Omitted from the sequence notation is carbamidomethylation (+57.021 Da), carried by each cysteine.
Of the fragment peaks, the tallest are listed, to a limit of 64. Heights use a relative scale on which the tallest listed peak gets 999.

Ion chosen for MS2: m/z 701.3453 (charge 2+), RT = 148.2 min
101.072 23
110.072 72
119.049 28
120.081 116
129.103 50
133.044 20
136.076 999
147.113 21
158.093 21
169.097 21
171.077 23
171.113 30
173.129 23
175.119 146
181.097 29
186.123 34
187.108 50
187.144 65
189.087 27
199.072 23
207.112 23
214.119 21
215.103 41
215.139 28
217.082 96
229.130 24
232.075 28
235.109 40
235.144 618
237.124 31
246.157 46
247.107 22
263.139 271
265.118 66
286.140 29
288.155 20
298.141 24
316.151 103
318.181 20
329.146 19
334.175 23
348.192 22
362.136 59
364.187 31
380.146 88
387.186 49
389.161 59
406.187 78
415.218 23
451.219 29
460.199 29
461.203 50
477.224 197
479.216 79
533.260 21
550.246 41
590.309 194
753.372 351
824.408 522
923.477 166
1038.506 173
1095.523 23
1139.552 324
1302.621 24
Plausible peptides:
- VYTDVAYLACAR: near certain, 99%
PTMs: only the fixed ones
Precursor error: +0.2 ppm
Matched intensity: 88%
Protein match: Bifunctional protein PutA (L490_1821, A0ABR4RCS8)
Location: 453-464
Stretches of unproven order: none
Fragment ions: y(1) 175.119; y(2) 246.157; y(3) 406.187; y(4) 477.224; y(5) 590.309; y(6) 753.372; y(7) 824.408; y(8) 923.477; y(9) 1038.506; y(10) 1139.552; y(11) 1302.621; b(2) 263.139; b(3) 364.187; b(4) 479.216; y(1)-NH3 158.093; y(2)-NH3 229.130; y(3)-NH3 389.161; y(4)-NH3 460.199; b(4)-H2O 461.203; a(2) 235.144; a(4) 451.219; VA internal 171.113; DV-CO internal 187.108; TD-CO internal 189.087; TD-H2O internal 199.072; AY-CO internal 207.112; DV internal 215.103; TD internal 217.082; AC internal 232.075; AY internal 235.109; YT-CO internal 237.124; YT-H2O internal 247.107; YT internal 265.118; DVA internal 286.140; TDV-H2O internal 298.141; TDV internal 316.151; VAY internal 334.175; AYL internal 348.192; YTD-H2O internal 362.136; YTD internal 380.146; TDVA internal 387.186; Imm-C(cam) 133.044; Imm-Y 136.076

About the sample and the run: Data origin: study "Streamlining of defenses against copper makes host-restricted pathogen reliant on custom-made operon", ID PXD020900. Species: Bordetella bronchiseptica. Conditions of this sample: material: cells; medium: Stainer-Scholte medium. The peptides come from proteins digested with trypsin. Source instrument: Q Exactive.